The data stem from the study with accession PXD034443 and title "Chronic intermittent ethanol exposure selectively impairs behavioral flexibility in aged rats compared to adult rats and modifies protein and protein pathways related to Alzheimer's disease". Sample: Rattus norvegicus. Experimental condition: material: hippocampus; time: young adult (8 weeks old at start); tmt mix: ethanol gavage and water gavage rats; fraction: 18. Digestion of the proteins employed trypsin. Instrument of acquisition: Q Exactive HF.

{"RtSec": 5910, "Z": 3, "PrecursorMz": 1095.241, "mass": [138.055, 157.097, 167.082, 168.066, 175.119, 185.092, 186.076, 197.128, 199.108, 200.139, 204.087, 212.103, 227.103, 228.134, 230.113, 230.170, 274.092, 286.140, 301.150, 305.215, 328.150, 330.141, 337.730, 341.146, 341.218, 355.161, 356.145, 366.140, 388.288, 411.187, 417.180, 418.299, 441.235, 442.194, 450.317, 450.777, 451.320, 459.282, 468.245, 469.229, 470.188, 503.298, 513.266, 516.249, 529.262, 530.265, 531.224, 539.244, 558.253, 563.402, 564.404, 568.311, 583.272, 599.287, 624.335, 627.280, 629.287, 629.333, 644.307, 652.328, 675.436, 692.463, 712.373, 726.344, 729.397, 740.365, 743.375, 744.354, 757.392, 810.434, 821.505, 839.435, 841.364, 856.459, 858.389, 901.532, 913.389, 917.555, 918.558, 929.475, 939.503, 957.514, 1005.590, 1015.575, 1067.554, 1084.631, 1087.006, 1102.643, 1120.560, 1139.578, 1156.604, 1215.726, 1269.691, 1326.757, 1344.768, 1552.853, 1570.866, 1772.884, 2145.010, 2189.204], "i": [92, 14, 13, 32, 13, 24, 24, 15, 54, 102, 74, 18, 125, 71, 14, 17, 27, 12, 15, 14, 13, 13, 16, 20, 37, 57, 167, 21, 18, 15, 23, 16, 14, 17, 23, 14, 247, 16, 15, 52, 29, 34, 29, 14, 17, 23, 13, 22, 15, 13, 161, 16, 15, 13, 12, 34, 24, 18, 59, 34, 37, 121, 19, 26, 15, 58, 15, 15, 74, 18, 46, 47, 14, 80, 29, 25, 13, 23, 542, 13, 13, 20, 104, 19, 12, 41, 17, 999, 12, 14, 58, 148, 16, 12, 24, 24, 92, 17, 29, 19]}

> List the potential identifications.
NILGDMLVTQALDSQNPEELPSPEQLK(+304.21) (99%)

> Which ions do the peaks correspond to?
451.320 (y1) | 564.404 (y2) | 692.463 (y3) | 821.505 (y4) | 918.558 (y5) | 1005.590 (y6) | 503.298 (y6++) | 1102.643 (y7) | 1215.726 (y8) | 1344.768 (y9) | 1570.866 (y11) | 228.134 (b2) | 341.218 (b3) | 513.266 (b5) | 644.307 (b6) | 757.392 (b7) | 856.459 (b8) | 957.514 (b9) | 1156.604 (b11) | 1269.691 (b12) | 675.436 (y3-NH3) | 901.532 (y5-NH3) | 450.777 (y5-H2O++) | 1084.631 (y7-H2O) | 1326.757 (y9-H2O) | 1552.853 (y11-H2O) | 627.280 (b6-NH3) | 740.365 (b7-NH3) | 839.435 (b8-NH3) | 939.503 (b9-H2O) | 1067.554 (b10-H2O) | 1139.578 (b11-NH3) | 200.139 (a2) | 729.397 (a7) | 157.097 (internal PS-CO) | 167.082 (internal PS-H2O) | 185.092 (internal PS) | 199.108 (internal PE-CO) | 212.103 (internal NP) | 227.103 (internal PE) | 230.113 (internal TQ) | 286.140 (internal LGD) | 301.150 (internal TQA) | 330.141 (internal SQN) | 341.146 (internal NPE) | 355.161 (internal PEQ) | 356.145 (internal PEE) | 411.187 (internal PSPE) | 417.180 (internal LGDM) | 442.194 (internal SPEQ) | 468.245 (internal PEQL) | 469.229 (internal PEEL) | 470.188 (internal NPEE) | 539.244 (internal PSPEQ) | 652.328 (internal PSPEQL) | 305.215 (intact tag)

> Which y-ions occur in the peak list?
y1, y2, y3, y4, y5, y6, y7, y8, y9 and y11.

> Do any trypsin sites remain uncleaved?
Zero.

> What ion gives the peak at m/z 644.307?
m/z 644.307 is labelled b6, which refers to the first 6 residues (NILGDM), charge 1+.